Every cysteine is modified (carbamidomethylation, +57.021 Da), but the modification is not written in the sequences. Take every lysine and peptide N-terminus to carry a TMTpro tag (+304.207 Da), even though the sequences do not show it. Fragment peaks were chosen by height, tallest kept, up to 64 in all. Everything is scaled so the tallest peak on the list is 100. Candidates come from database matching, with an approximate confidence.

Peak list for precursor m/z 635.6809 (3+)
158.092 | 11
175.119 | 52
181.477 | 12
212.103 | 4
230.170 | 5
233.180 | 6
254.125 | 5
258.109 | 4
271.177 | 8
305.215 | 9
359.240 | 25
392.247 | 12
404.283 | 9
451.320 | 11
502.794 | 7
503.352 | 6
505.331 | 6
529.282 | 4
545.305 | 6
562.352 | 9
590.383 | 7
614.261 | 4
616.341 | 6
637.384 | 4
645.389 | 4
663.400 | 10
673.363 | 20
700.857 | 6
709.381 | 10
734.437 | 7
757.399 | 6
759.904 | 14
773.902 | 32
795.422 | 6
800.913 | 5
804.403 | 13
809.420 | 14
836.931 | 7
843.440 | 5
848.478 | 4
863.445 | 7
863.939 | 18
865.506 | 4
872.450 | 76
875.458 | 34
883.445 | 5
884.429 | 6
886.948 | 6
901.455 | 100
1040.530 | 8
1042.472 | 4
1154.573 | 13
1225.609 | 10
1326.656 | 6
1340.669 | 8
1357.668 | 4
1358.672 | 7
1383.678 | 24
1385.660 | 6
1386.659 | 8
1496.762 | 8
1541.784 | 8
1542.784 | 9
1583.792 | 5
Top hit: SIGTANRPMGAGEALR
Est. probability: 99%
Modified residues: only the fixed ones; Formula: C73[13C]7H138N24[15N]2O25S; Precursor error: -0.7 ppm; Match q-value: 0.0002; Neutral mass: 1904.021 Da; Residues whose order the peaks leave open: none
Annotated peaks:
- y1-NH3+, 158.092
- y1+, 175.119
- int(AGE), 258.109
- y2-NH3+, 271.177
- intact tag, 305.215
- y3+, 359.240
- b1+, 392.247
- b7++, 502.794
- b2+, 505.331
- y10++, 529.282
- y5+, 545.305
- b3+, 562.352
- y6+, 616.341
- b4-H2O+, 645.389
- b4+, 663.400
- y7+, 673.363
- y14++, 700.857
- b12++, 709.381
- b5+, 734.437
- y15++, 757.399
- b13++, 773.902
- b14-NH3++, 800.913
- y8+, 804.403
- b14++, 809.420
- b6+, 848.478
- y9-H2O+, 883.445
- y9-NH3+, 884.429
- y9+, 901.455
- y10-NH3+, 1040.530
- y11-NH3+, 1154.573
- y12-NH3+, 1225.609
- y13-NH3+, 1326.656
- y14-NH3+, 1383.678
- y15-NH3+, 1496.762

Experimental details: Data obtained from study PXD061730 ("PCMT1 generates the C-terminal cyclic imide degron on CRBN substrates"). The study's record names Homo sapiens and Mus musculus. Sample details: run type: fraction series; material: hippocampus; tmt channels: wild type and Crbn knockout mice (4 each); fraction: 10. The peptides come from proteins digested with trypsin. These are HCD spectra acquired on Orbitrap Eclipse.